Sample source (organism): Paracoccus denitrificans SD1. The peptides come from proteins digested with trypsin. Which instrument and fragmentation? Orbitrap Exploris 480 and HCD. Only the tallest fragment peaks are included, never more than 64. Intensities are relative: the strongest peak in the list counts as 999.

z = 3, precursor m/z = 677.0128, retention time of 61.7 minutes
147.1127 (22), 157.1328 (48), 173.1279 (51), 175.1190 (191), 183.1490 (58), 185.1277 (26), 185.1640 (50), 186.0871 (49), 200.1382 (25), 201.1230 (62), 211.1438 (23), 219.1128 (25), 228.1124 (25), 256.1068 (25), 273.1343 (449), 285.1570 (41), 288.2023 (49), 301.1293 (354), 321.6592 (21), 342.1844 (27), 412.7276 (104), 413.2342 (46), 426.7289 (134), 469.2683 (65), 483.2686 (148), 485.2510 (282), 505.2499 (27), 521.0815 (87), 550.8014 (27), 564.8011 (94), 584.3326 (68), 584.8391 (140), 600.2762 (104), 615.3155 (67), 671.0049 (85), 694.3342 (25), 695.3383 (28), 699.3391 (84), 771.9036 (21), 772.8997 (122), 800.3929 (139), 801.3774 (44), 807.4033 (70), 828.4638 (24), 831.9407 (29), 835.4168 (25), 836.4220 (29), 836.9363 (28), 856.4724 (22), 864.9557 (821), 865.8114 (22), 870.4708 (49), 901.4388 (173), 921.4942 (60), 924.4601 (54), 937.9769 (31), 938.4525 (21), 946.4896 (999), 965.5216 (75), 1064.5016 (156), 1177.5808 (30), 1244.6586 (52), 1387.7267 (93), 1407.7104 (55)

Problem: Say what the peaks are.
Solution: 175.1190 -> y1 +R, 485.2510 -> y3 +FY, 600.2762 -> y4 +D, 699.3391 -> y5 +V, 800.3929 -> y6 +T, 901.4388 -> y7 +T, 1064.5016 -> y8 +Y, 1177.5808 -> y9 +I, 1387.7267 -> y11 +PI, 864.9557 -> y14 2+ +GQR, 946.4896 -> y15 2+ +Y, 301.1293 -> b2 +HY, 321.6592 -> b5 2+ +GQR, 426.7289 -> b7 2+ +PI, 965.5216 -> b8 +I, 483.2686 -> b8 2+, 564.8011 -> b9 2+ +Y, 772.8997 -> b13 2+, 937.9769 -> y15-NH3 2+, 835.4168 -> b7-NH3, 273.1343 -> a2, 671.0049 -> precursor-H2O 3+, 173.1279 -> internal TV-CO, 183.1490 -> internal PI-CO, 186.0871 -> internal GQ, 201.1230 -> internal TV, 211.1438 -> internal PI, 505.2499 -> internal YGQR

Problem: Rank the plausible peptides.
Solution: HYGQRPIIYTTVDFYR
P(correct): 0.99

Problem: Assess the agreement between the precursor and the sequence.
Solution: -2.5 ppm, based on a calculated m/z of 677.0145.

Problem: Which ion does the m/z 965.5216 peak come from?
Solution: The signal at m/z 965.5216 corresponds to b8, namely the first 8 residues (HYGQRPII), charge 1+.